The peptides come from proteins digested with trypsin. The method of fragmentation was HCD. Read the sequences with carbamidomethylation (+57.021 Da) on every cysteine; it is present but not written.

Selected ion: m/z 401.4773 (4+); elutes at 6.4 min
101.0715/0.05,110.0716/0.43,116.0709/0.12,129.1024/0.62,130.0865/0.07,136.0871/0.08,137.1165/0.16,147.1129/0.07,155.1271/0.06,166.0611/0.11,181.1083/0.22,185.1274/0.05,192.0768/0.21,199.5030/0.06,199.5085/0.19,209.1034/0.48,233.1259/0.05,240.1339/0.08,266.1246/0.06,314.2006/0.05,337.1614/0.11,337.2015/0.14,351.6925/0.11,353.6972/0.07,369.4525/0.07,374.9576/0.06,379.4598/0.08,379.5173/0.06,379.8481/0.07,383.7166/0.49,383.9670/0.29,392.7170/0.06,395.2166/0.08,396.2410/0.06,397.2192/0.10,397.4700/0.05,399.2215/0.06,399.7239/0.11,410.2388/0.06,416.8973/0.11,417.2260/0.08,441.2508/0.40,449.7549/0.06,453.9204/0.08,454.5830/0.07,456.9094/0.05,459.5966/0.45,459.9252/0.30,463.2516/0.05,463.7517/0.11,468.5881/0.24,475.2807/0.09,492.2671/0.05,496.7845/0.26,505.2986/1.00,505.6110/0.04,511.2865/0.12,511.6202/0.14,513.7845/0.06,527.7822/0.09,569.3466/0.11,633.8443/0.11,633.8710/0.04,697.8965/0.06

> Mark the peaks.
  505.2986 y9(2+)
  129.1024 y1-18
  383.7166 y13(4+)
  209.1034 b2
  110.0716 immonium H
  383.9670 y13(4+) 13C
  496.7845 y9-17(2+)
  181.1083 a2
  511.6202 y13(3+) 13C
  337.2015 y9(3+)
  511.2865 y13(3+)
  337.1614 b3
  569.3466 y10(2+)
  397.2192 precursor-17(4+)
  130.0865 y1-17
  147.1129 y1
  697.8965 y12(2+)
  397.4700 precursor-17(4+) 13C
  101.0715 immonium Q
  314.2006 y6(2+)
  633.8710 y11(2+)

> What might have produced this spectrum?
AHQEKPERPLRGGK, almost certain, 99%